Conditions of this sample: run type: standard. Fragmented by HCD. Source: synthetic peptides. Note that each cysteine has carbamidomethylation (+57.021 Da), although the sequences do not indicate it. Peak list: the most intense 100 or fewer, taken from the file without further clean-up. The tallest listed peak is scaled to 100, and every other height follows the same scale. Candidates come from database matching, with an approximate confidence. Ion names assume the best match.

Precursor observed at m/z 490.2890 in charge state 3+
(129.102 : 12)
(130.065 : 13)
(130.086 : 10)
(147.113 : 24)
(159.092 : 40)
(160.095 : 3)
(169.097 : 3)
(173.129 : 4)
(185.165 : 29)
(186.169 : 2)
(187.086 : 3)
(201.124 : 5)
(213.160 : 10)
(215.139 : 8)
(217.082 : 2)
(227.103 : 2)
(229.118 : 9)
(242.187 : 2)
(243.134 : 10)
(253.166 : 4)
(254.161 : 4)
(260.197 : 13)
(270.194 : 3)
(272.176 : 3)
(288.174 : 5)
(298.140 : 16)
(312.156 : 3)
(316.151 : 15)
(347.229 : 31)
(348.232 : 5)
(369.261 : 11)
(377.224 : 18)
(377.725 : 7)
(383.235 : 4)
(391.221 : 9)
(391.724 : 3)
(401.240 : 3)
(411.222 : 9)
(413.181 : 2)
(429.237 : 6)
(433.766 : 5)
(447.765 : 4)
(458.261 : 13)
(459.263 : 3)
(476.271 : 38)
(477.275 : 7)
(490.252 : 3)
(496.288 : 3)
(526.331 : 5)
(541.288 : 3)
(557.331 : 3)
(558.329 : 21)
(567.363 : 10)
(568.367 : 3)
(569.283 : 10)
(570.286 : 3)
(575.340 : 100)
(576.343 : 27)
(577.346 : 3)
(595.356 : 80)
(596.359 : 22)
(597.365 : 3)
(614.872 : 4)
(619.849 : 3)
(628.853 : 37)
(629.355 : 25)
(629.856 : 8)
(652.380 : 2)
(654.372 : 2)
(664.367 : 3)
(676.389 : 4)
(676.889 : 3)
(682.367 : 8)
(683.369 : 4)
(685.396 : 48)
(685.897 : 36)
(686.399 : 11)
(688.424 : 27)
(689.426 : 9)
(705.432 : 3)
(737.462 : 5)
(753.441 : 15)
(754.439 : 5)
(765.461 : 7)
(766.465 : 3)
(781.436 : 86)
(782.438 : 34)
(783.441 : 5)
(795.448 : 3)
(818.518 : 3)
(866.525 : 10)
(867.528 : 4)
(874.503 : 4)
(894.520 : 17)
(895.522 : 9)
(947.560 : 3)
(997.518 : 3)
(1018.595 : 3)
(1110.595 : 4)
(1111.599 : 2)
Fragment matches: 129.102 [y1-H2O], 130.086 [y1-NH3], 147.113 [y1], 159.092 [immonium W], 160.095 [immonium W isotope], 173.129 [int(SI-CO)], 185.165 [a2], 186.169 [a2 isotope], 201.124 [int(SI)], 213.160 [b2], 217.082 [int(ES)], 227.103 [int(PE)], 229.118 [int(VE)], 242.187 [y2-H2O], 254.161 [int(RP)], 260.197 [y2], 270.194 [int(IR)], 288.174 [y5 2+], 298.140 [int(VES-H2O)], 316.151 [int(VES)], 347.229 [y3], 348.232 [y3 isotope], 369.261 [b3], 391.221 [b6 2+], 391.724 [b6 2+ isotope], 413.181 [int(PEW)], 429.237 [y7-NH3 2+], 447.765 [b7 2+], 458.261 [y4-H2O], 459.263 [y4-H2O isotope], 476.271 [y4], 477.275 [y4 isotope], 496.288 [int(IRPE)], 557.331 [y5-H2O], 567.363 [a5], 568.367 [a5 isotope], 569.283 [int(RPEW)], 570.286 [int(RPEW) isotope], 575.340 [y5], 576.343 [y5 isotope], 577.346 [y5 2nd isotope], 595.356 [b5], 596.359 [b5 isotope], 597.365 [b5 2nd isotope], 619.849 [y10-H2O 2+], 628.853 [y10 2+], 629.355 [y10 2+ isotope], 629.856 [y10 2+ 2nd isotope], 676.389 [y11-H2O 2+], 676.889 [y11-H2O 2+ isotope], 685.396 [y11 2+], 685.897 [y11 2+ isotope], 686.399 [y11 2+ 2nd isotope], 688.424 [y6], 689.426 [y6 isotope], 753.441 [a6], 754.439 [a6 isotope], 781.436 [b6], 782.438 [b6 isotope], 783.441 [b6 2nd isotope], 866.525 [a7], 867.528 [a7 isotope], 874.503 [y7], 894.520 [b7], 895.522 [b7 isotope]
Proposed peptide: VIRPEWIVESIK
Probability correct: 99%
Also possible: none
Modified residues: none | Chemical formula: C69H113N17O18 | Calculated mass: 1467.8449 Da | Precursor error: +0.2 ppm | Neutral mass: 1467.845 Da | Order not fixed by the main ion series: P4-E5